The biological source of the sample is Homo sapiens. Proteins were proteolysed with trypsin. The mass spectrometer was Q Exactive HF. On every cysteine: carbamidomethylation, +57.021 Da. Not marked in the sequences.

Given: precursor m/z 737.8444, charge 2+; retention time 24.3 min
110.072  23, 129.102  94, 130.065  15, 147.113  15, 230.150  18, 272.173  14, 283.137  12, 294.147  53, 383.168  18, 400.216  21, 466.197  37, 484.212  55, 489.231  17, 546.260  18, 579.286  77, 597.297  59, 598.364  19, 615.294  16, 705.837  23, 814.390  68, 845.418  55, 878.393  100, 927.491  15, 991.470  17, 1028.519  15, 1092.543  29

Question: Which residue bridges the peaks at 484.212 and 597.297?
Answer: The distance between the peaks is 113.085, which fits the residue mass of leucine or isoleucine (L/I), 113.084.

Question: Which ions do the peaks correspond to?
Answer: y1 +K at 147.11 | y2 +M(ox) at 294.15 | y4 +GD at 466.20 | y8 at 878.39 | y9 +L at 991.47 | y11++ +HT at 615.29 | b4 at 383.17 | b5 +T at 484.21 | b6 +L at 597.30 | y1-H2O at 129.10 | y2-CH4SO at 230.15 | y5-CH4SO at 489.23 | y8-CH4SO at 814.39 | y10-CH4SO at 1028.52 | b6-H2O at 579.29 | imm H at 110.07

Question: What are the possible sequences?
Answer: SGTHTLPVESGDM(ox)K
Assignment confidence: 99%
Next best: nothing close

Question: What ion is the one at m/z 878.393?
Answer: It is y8 at m/z 878.393: the last 8 residues (PVESGDMK), charge 1+.

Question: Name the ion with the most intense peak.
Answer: The annotation at m/z 878.393 is y8, which stands for the last 8 residues (PVESGDMK), charge 1+.

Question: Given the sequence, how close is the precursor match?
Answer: The calculated m/z is 737.8458, so the error is -1.8 ppm.